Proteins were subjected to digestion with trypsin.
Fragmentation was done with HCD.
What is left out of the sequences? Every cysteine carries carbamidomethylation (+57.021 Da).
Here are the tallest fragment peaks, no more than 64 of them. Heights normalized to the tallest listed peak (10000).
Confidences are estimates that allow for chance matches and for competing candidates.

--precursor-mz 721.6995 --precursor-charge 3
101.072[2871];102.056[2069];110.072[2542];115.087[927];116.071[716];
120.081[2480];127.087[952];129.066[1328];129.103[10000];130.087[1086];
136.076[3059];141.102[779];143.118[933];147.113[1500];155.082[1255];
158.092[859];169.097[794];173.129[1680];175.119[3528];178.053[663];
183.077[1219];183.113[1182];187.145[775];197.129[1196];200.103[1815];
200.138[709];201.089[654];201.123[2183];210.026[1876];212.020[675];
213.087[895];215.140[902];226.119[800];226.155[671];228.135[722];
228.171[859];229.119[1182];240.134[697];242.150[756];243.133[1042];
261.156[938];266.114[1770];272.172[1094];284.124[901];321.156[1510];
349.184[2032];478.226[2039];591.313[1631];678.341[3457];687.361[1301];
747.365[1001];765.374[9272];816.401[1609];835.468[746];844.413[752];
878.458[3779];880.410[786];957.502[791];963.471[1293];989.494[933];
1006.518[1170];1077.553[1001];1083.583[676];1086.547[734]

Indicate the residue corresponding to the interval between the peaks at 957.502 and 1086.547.
Gap: 129.045 | Match: glutamate (E) | Residue mass: 129.043

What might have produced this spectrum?
VKTQGQDSLEAQLSSLESSR
Certainty: 0.99

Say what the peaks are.
765.37: y7 | 878.46: y8 | 175.12: y1 | 678.34: y6 | 101.07: Imm-Q | 102.06: Imm-E | 478.23: y4 | 349.18: y3 | 591.31: y5 | 816.40: y15-18^2 | 1006.52: y9 | 747.37: y7-18 | 1077.55: y10 | 989.49: y9-17 | 158.09: y1-17 | 228.17: b2 | 957.50: b9 | 844.41: b8 | 1086.55: b10

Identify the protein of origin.
Histone-lysine N-methyltransferase 2A (KMT2A, Q03164), residues 2789 to 2808.

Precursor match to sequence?
The theoretical value, m/z 721.7011, yields a relative error of -2.2 ppm.

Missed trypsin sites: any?
Missed cleavage count: 1; located after K2.

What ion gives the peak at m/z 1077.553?
The peak at m/z 1077.553 comes from y10, that is, the last 10 residues (AQLSSLESSR), charge 1+.